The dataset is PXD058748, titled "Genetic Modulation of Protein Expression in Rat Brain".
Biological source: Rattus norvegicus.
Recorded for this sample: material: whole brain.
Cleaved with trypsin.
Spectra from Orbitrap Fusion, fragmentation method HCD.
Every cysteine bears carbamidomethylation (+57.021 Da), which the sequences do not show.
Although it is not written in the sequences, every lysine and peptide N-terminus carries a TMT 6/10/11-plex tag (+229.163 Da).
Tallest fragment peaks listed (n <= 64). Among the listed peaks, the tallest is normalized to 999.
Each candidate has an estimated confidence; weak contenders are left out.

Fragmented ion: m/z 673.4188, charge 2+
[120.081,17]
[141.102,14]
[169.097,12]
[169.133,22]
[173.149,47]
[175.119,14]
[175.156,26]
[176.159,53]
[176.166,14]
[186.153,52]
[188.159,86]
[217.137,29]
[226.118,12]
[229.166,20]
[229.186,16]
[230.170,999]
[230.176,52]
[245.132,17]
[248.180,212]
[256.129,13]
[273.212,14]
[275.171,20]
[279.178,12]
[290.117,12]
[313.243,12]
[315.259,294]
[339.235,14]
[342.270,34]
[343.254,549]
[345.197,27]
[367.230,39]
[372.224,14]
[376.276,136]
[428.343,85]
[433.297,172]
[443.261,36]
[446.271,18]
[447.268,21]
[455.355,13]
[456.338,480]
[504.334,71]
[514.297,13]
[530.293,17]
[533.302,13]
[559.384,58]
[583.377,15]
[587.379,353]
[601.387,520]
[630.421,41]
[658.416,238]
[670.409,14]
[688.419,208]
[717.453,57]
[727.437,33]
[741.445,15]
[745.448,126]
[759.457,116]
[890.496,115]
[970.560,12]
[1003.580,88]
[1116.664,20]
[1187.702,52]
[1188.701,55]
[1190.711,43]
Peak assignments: 141.102 = int PA-CO | 169.097 = int PA | 217.137 = int LM-CO | 226.118 = int PAG | 230.170 = tag ion | 245.132 = int LM | 256.129 = int ASP | 290.117 = int MAS | 315.259 = a1+ | 343.254 = b1+ | 376.276 = y1+ | 428.343 = a2+ | 433.297 = y2+ | 456.338 = b2+ | 504.334 = y3+ | 559.384 = a3+ | 583.377 = y4-H2O+ | 587.379 = b3+ | 601.387 = y4+ | 630.421 = a4+ | 658.416 = b4+ | 670.409 = y5-H2O+ | 688.419 = y5+ | 717.453 = a5+ | 727.437 = b5-H2O+ | 741.445 = y6-H2O+ | 745.448 = b5+ | 759.457 = y6+ | 890.496 = y7+ | 970.560 = b8+ | 1003.580 = y8+
Rank 1: LLMASPAGK
Reliability: secure, 99%
Elemental formula: C55[13C]8H110N12[15N]2O15S
Matched intensity: 81%
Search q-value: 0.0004
Species: Rattus norvegicus
Residues whose order the peaks leave open: none